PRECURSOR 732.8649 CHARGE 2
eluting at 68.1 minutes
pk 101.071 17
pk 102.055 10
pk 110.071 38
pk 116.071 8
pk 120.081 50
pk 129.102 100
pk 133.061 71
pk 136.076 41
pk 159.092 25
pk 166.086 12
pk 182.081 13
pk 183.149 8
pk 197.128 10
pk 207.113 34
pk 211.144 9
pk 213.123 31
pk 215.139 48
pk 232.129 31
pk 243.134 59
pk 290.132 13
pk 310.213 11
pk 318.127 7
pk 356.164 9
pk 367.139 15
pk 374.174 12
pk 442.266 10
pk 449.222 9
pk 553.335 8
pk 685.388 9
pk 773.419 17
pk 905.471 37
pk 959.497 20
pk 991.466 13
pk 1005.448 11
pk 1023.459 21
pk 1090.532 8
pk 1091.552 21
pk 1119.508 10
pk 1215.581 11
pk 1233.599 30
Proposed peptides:
1) EIMWGYKDPLVN: confident
Modified residues: none
Formula: C68H101N15O19S
Matched intensity: 55%
Bond coverage: 7 of 11
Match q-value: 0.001
Protein: Scavenger receptor class B member 1 (SCARB1, Q8WTV0)
Residues: 178-189
Organism: Homo sapiens
Measured neutral mass: 1463.715 Da
Order not fixed by the main ion series: E1-I2, G5-Y6, K7-D8, P9-L10
Identified fragments:
ion	m/z
a1	102.06
y1	133.06
immonium Y	136.08
immonium W	159.09
internal PL-CO	183.15
internal PL	211.14
a2	215.14
y2	232.13
b2	243.13
internal MW-CO	290.13
internal PLV	310.21
internal MW	318.13
b3-H2O	356.16
b3	374.17
y4	442.27
y6	685.39
y8	905.47
b8-H2O	1005.45
b8	1023.46
y9	1091.55
b10-H2O	1215.58
b10	1233.60

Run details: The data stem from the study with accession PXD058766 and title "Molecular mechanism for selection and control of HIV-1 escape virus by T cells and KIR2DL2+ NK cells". Species listed for the study: Homo sapiens and Human immunodeficiency virus 1. Experimental condition: strain: CD4.221-C*12:02; material: B lymphoblastoid cells; treatment: HIV-1 NL4-3 PolV472A infection; genotype: virus Pol V472A mutant; time: 3 days post infection; extract: HLA class I peptides (W6/32 immunoprecipitation); fraction: even fraction pool. The samples were not digested with a protease. Analysis was carried out on Q Exactive HF.